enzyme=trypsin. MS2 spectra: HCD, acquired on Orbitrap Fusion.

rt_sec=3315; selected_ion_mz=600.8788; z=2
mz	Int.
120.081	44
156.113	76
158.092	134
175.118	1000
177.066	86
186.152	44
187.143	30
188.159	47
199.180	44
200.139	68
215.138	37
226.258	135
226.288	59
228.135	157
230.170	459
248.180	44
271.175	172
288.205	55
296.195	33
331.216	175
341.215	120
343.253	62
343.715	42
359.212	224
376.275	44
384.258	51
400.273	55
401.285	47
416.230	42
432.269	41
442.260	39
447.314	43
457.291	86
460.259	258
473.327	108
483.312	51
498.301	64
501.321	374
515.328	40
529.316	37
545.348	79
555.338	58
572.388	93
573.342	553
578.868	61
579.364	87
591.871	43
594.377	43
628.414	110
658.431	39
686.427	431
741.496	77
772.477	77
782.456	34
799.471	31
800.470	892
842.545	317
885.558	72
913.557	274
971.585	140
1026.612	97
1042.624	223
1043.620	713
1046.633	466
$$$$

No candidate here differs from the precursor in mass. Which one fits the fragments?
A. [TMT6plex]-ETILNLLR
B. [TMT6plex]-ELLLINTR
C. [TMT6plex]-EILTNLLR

Answer: A
Number of matched b and y ions: 13 for A, 3 for B and 9 for C.

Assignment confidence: firm
Peak labels: y1 = 175.118 | y2 = 288.205 | y3 = 401.285 | y4 = 515.328 | y5 = 628.414 | y6 = 741.496 | y7 = 842.545 | b1 = 359.212 | b2 = 460.259 | b3 = 573.342 | b4 = 686.427 | b5 = 800.470 | b6 = 913.557 | y1-NH3 = 158.092 | y2-NH3 = 271.175 | y3-NH3 = 384.258 | y4-NH3 = 498.301 | b3-H2O = 555.338 | b5-H2O = 782.456 | a1 = 331.216 | a2 = 432.269 | a3 = 545.348 | a4 = 658.431 | a5 = 772.477 | a6 = 885.558 | parent-H2O++ = 591.871 | int TI-CO = 187.143 | int LN-CO = 200.139 | int TI = 215.138 | int LN = 228.135 | int ILN = 341.215 | cleaved tag = 230.170